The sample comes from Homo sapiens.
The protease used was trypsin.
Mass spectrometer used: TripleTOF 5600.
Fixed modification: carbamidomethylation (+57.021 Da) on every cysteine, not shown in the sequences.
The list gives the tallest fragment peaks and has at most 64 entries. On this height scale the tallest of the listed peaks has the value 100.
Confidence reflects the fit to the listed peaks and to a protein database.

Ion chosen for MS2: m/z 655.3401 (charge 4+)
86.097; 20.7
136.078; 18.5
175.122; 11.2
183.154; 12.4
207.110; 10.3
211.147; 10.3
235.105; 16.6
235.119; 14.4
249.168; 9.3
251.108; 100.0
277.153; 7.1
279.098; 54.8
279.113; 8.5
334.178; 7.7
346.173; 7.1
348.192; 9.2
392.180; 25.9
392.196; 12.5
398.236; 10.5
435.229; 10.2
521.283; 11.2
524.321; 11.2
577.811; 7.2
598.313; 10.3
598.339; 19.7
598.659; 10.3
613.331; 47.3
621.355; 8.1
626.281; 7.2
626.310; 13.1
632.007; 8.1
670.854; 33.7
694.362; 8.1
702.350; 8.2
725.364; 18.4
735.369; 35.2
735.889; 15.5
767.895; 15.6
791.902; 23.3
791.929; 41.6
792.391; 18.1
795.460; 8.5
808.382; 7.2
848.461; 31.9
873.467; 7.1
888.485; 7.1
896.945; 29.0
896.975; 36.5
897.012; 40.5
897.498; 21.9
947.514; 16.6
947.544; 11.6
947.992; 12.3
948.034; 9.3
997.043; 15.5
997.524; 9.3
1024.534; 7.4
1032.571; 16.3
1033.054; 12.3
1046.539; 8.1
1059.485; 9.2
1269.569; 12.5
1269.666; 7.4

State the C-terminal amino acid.
The residue is arginine (R).

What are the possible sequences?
{"DYIYAVTPLLEDALMDRDLVHR": 0.99}

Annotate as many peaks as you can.
  175.122 y1
  524.321 y4
  795.460 y6
  398.236 y6 2+
  577.811 y9 2+
  613.331 y10 2+
  670.854 y11 2+
  735.369 y12 2+
  791.902 y13 2+
  848.461 y14 2+
  896.975 y15 2+
  598.313 y15 3+
  947.514 y16 2+
  632.007 y16 3+
  997.043 y17 2+
  1032.571 y18 2+
  279.098 b2
  392.180 b3
  626.281 b5
  725.364 b6
  621.355 y5-H2O
  808.382 b7-H2O
  251.108 a2
  334.178 int YAV
  348.192 int IYA
  435.229 int YAVT
  86.097 imm L/I
  136.078 imm Y

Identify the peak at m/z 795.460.
The ion y6 gives the peak at m/z 795.460; it corresponds to the last 6 residues (RDLVHR), charge 1+.

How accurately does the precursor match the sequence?
m/z calculated: 655.3375. Resulting error: +3.9 ppm.

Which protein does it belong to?
Splicing factor 3B subunit 1 (SF3B1, O75533), residues 1164 to 1185.

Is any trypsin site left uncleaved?
1: after R17.